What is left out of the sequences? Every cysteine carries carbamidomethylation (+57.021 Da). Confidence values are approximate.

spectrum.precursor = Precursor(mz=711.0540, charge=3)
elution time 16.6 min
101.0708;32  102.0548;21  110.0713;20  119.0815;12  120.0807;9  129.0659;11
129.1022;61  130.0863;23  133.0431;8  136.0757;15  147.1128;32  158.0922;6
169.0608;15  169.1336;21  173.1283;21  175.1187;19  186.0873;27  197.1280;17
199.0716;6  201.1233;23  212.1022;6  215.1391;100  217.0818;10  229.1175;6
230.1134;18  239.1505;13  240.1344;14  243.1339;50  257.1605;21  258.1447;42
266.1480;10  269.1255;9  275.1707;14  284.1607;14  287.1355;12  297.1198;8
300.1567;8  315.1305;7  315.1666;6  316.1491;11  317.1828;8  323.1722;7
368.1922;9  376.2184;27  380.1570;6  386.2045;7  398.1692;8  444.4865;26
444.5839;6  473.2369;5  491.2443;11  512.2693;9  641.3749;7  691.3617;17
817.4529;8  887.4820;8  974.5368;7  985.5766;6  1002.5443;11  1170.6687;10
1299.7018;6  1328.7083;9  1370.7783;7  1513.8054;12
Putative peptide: IEGQTVVRPYTPVSLDTQK [90%]
PTMs: none
Chemical formula: C94H155N25O31
Matched intensity: 56%
Cleavages seen: 8 of 18
Precursor neutral mass: 2130.140 Da
Marked peaks:
101.0708;32[Q immonium]  102.0548;21[E immonium]  110.0713;20[n/a]  119.0815;12[n/a]  120.0807;9[n/a]  129.0659;11[n/a]
129.1022;61[y1-H2O]  130.0863;23[y1-NH3]  133.0431;8[n/a]  136.0757;15[Y immonium]  147.1128;32[y1]  158.0922;6[n/a]
169.0608;15[n/a]  169.1336;21[n/a]  173.1283;21[n/a]  175.1187;19[n/a]  186.0873;27[n/a]  197.1280;17[n/a]
199.0716;6[n/a]  201.1233;23[n/a]  212.1022;6[n/a]  215.1391;100[a2]  217.0818;10[n/a]  229.1175;6[n/a]
230.1134;18[n/a]  239.1505;13[n/a]  240.1344;14[n/a]  243.1339;50[b2]  257.1605;21[y2-H2O]  258.1447;42[y2-NH3]
266.1480;10[int. PVS-H2O]  269.1255;9[int. GQT-H2O]  275.1707;14[y2]  284.1607;14[int. PVS]  287.1355;12[int. GQT]  297.1198;8[int. EGQ-H2O]
300.1567;8[b3]  315.1305;7[int. EGQ]  315.1666;6[n/a]  316.1491;11[int. SLD]  317.1828;8[n/a]  323.1722;7[n/a]
368.1922;9[n/a]  376.2184;27[y3]  380.1570;6[n/a]  386.2045;7[int. GQTV]  398.1692;8[n/a]  444.4865;26[n/a]
444.5839;6[n/a]  473.2369;5[y4-H2O]  491.2443;11[y4]  512.2693;9[int. PVSLD]  641.3749;7[n/a]  691.3617;17[y6]
817.4529;8[n/a]  887.4820;8[y8]  974.5368;7[n/a]  985.5766;6[n/a]  1002.5443;11[n/a]  1170.6687;10[n/a]
1299.7018;6[n/a]  1328.7083;9[n/a]  1370.7783;7[n/a]  1513.8054;12[n/a]

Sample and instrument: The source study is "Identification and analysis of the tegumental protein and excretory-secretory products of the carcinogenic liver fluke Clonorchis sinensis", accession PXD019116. Species in the dataset: Rattus norvegicus and Clonorchis sinensis. Proteins in urea lysis buffer were acetone precipitated, reduced, alkylated and trypsin digested, then desalted on Strata X SPE. NanoLC (EASY-nLC 1000, C18) coupled to an LTQ Orbitrap Elite, data-dependent top-20 HCD. Conditions of this sample: time: adult stage. The digest was prepared with trypsin. Instrument for these spectra: LTQ Orbitrap Elite.